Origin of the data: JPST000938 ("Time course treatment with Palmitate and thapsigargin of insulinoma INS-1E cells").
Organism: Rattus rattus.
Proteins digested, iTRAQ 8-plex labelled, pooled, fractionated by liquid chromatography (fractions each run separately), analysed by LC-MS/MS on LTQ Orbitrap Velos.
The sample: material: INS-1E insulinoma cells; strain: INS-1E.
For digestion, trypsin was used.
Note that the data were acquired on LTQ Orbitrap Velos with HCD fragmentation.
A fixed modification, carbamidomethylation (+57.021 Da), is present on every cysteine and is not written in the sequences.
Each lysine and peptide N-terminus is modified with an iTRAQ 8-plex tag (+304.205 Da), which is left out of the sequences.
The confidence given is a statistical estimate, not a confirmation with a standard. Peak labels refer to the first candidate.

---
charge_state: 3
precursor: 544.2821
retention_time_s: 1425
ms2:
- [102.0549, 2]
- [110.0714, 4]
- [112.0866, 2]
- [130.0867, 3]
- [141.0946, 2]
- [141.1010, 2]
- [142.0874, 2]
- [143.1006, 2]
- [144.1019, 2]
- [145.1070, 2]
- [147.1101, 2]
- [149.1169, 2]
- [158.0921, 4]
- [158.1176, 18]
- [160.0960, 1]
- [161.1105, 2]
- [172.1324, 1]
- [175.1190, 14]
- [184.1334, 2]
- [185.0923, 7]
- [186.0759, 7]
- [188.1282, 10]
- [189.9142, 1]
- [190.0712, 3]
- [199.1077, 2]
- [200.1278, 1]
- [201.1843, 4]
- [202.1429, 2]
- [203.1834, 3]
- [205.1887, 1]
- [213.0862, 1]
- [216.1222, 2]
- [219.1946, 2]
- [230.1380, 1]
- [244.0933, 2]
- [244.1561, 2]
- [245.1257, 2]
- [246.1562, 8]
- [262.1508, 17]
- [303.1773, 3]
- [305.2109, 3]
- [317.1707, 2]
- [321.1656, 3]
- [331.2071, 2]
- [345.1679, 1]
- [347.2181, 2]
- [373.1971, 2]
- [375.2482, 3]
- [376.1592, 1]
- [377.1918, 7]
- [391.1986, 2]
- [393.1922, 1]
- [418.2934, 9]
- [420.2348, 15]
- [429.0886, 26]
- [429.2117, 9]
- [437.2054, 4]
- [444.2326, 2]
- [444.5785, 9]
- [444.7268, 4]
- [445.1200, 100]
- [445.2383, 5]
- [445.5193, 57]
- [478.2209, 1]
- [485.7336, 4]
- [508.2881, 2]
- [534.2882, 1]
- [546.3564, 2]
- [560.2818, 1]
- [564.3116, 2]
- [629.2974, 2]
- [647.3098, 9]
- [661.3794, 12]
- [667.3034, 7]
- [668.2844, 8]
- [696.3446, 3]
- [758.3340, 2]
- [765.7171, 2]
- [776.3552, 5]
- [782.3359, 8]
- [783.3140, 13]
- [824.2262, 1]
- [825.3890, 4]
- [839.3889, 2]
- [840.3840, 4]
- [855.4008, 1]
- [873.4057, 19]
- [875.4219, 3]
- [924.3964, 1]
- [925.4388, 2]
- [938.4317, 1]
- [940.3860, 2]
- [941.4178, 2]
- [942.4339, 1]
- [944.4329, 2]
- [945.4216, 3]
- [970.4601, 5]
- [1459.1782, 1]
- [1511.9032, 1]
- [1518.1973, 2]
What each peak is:
y7	873.4057
y1	175.1190
b3	661.3794
y5	647.3098
b1	418.2934
y6	776.3552
y8	970.4601
y1-NH3	158.0921
y8++	485.7336
y7++	437.2054
y2	303.1773
whole tag	305.2109
y6-H2O	758.3340
b2	546.3564
y5-H2O	629.2974
R-NH3 immonium	112.0866
E immonium	102.0549
y7-H2O	855.4008
y4	560.2818
Ranked matches:
1. IQDPPESQEQR, 99%
Chemical formula: C61[13C]7H111N20[15N]O25
Calculated monoisotopic mass: 1629.8265 Da
Error: -1.3 ppm
Bonds covered: 9 of 10
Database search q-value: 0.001
Residues whose order the peaks leave open: Q8-E9